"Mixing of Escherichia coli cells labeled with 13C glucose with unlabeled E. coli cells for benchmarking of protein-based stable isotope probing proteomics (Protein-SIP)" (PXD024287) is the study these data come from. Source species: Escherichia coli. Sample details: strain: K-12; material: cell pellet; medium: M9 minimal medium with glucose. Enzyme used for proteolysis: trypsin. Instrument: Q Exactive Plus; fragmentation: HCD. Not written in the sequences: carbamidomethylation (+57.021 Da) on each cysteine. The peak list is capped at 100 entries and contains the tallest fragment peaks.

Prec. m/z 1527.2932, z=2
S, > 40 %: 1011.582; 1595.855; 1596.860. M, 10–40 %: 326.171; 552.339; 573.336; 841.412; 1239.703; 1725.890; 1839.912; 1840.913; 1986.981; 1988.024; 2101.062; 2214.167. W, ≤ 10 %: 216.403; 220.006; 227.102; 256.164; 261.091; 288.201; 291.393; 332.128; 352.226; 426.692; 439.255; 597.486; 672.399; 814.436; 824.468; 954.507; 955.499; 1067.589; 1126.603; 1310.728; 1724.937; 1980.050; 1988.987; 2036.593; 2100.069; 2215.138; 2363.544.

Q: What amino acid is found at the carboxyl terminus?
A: R (arginine).

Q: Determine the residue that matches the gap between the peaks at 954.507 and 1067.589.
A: The step is 113.082; leucine or isoleucine (L/I) has residue mass 113.084 and matches it.

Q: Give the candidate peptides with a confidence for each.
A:
1. ALAMEPEVLLFDEPTSALDPELVGEVLR (prob. 99%)

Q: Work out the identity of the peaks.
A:
m/z 288.201: y2+
m/z 573.336: y5+
m/z 672.399: y6+
m/z 1011.582: y9+
m/z 1126.603: y10+
m/z 1239.703: y11+
m/z 1310.728: y12+
m/z 1595.855: y15+
m/z 1724.937: y16+
m/z 1839.912: y17+
m/z 1986.981: y18+
m/z 2100.069: y19+
m/z 256.164: b3+
m/z 841.412: b8+
m/z 954.507: b9+
m/z 1067.589: b10+
m/z 227.102: int(EP)
m/z 261.091: int(ME)
m/z 326.171: int(PEV)
m/z 332.128: int(AME)
m/z 439.255: int(PEVL)
m/z 552.339: int(PEVLL)
m/z 1596.860: y15+ isotope
m/z 1840.913: y17+ isotope

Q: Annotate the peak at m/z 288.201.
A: That peak, m/z 288.201, is y2+: the last 2 residues (LR), charge 1+.

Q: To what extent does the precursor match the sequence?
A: The mass error is +1.3 ppm, as the calculated m/z is 1527.2912.

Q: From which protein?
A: Histidine/lysine/arginine/ornithine transport ATP-binding protein HisP (hisP, P07109), residues 166 to 193.

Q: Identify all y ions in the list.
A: y2, y5, y6, y9, y10, y11, y12, y15, y16, y17, y18 and y19.